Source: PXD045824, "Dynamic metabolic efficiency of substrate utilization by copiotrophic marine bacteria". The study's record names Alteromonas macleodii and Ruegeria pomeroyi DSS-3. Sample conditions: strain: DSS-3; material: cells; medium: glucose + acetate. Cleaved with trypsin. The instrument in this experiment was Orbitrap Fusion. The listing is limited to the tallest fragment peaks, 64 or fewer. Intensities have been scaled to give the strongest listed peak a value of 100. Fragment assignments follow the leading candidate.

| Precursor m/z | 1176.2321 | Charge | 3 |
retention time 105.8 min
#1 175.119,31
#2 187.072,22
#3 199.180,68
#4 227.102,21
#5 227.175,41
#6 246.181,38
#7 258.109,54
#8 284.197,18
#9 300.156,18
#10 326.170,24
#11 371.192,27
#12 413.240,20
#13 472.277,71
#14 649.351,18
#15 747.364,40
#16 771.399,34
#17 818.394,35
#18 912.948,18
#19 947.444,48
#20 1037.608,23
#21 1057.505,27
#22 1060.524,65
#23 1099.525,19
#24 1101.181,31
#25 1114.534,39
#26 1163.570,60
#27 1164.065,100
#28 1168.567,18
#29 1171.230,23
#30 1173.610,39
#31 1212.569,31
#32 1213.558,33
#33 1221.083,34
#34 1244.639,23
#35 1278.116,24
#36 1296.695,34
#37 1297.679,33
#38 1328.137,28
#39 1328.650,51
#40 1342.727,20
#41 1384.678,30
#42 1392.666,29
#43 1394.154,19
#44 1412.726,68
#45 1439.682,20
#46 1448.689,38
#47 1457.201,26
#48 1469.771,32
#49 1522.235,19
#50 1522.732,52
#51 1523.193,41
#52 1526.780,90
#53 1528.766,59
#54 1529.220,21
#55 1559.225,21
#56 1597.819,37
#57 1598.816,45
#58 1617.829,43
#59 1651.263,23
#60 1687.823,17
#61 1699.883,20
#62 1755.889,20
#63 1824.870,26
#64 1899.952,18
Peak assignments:
y2 +VK	246.181
y4 +PE	472.277
y9	1037.608
y12 +SGD	1296.695
y15 +FED	1687.823
y16 +H	1824.870
y16++	912.948
y19++ +MNK	1099.525
y21++ +GA	1163.570
y22++ +D	1221.083
y24++ +TI	1328.137
y25++ +E	1392.666
y27++ +MQ	1522.235
b2 +LL	227.175
b3 +G	284.197
b4 +E	413.240
y14-H2O	1522.732
y22-NH3++	1212.569
a2	199.180
GEA internal	258.109
LGE internal	300.156
PEV internal	326.170
LGEA internal	371.192
y21++ iso1	1164.065
y24++ iso1	1328.650
Suggested sequence: LLGEAMQETIDGAMNKHFEDSGDRPALQPEVK
Confidence in the match: 0.90
Precursor error: -3.5 ppm
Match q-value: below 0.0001
Protein's organism: Ruegeria pomeroyi
Precursor neutral mass: 3525.674 Da